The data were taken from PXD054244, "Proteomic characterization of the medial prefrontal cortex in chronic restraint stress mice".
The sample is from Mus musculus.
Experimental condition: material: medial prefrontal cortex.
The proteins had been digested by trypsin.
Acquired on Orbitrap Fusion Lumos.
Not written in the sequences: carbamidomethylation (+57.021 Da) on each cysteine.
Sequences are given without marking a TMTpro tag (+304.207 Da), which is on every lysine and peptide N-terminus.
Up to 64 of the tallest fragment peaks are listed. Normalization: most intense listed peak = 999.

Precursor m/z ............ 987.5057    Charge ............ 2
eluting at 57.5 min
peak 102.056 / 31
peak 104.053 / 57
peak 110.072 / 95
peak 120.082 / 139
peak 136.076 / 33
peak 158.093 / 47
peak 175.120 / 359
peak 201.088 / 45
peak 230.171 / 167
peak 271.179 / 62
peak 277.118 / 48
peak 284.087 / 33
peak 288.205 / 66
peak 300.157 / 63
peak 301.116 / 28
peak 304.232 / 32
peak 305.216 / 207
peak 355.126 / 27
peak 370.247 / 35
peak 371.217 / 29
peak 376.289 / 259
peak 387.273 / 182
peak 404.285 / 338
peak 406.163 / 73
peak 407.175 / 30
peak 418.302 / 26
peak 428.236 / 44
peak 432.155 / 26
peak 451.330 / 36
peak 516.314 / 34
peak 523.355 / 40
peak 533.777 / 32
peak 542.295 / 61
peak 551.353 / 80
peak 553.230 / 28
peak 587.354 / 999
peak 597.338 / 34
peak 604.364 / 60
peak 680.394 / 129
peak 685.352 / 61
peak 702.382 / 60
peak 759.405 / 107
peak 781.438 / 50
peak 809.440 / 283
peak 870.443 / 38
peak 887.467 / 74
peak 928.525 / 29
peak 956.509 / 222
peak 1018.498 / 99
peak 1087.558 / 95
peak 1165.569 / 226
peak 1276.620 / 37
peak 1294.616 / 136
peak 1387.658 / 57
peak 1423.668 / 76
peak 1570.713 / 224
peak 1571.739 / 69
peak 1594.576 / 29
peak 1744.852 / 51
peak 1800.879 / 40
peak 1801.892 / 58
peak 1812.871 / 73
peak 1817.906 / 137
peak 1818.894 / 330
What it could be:
1. VFEEFMQGDAEVLR [99%]
Molecular formula: C82[13C]7H137N19[15N]2O27S | Calculated mass: 1972.9889 Da | Intensity explained: 77% | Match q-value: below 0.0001 | Organism: Mus musculus | Observed mass: 1972.997 Da
Assigned peaks: 587.354 = y(5) | 175.120 = y(1) | 404.285 = b(1) | 809.440 = b(4) | 376.289 = a(1) | 1165.569 = y(10) | 1570.713 = y(13) | 956.509 = b(5) | 305.216 = whole tag | 387.273 = y(3) | 120.082 = imm. F | 1294.616 = y(11) | 680.394 = b(3) | 759.405 = y(7) | 1018.498 = y(9) | 1087.558 = b(6) | 551.353 = b(2) | 1423.668 = y(12) | 887.467 = y(8) | 406.163 = FEE internal | 288.205 = y(2) | 300.157 = AEV internal | 271.179 = y(2)-NH3 | 685.352 = y(6)-NH3 | 702.382 = y(6) | 1387.658 = b(9) | 104.053 = imm. M | 277.118 = FE internal | 158.093 = y(1)-NH3 | 201.088 = AE internal | 523.355 = a(2) | 870.443 = y(8)-NH3 | 1276.620 = y(11)-H2O | 370.247 = y(3)-NH3 | 516.314 = y(4) | 102.056 = imm. E | 407.175 = FMQ internal | 553.230 = FEEF internal | 301.116 = QGD internal | 432.155 = MQGD internal